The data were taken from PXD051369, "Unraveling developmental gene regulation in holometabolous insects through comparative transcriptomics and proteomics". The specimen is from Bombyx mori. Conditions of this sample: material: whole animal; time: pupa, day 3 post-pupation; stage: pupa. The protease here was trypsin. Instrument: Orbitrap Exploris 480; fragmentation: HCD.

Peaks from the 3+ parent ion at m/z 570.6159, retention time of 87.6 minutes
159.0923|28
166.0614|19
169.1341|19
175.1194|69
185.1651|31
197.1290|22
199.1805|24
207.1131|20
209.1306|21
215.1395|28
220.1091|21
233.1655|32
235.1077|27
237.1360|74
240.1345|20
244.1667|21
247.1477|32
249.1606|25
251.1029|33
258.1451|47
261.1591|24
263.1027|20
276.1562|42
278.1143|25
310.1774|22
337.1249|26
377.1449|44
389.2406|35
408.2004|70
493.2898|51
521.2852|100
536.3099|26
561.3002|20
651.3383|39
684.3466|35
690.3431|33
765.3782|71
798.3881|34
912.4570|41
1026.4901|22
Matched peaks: b5 (521.2852); b2 (237.1360); y6 (765.3782); b4 (408.2004); a5 (493.2898); y2-H2O (258.1451); int FND (377.1449); y2 (276.1562); y7 (912.4570); y5 (651.3383); b6 (684.3466); y3 (389.2406); b7 (798.3881); int FL-CO (233.1655); int DF-CO (235.1077); y4 (536.3099); int YN (278.1143); int FL (261.1591); y8 (1026.4901); int DF (263.1027)
ID: VHNGIYNFNDFLEK
Assignment confidence: 99%
Close rivals: none
Elemental formula: C79H112N20O23
Monoisotopic mass: 1708.8209 Da
Precursor error: +2.9 ppm
Bond coverage: 10 of 13
Source protein: Cytochrome b5-related protein (101740224, A0A8R2AGF3)
Measured neutral mass: 1708.826 Da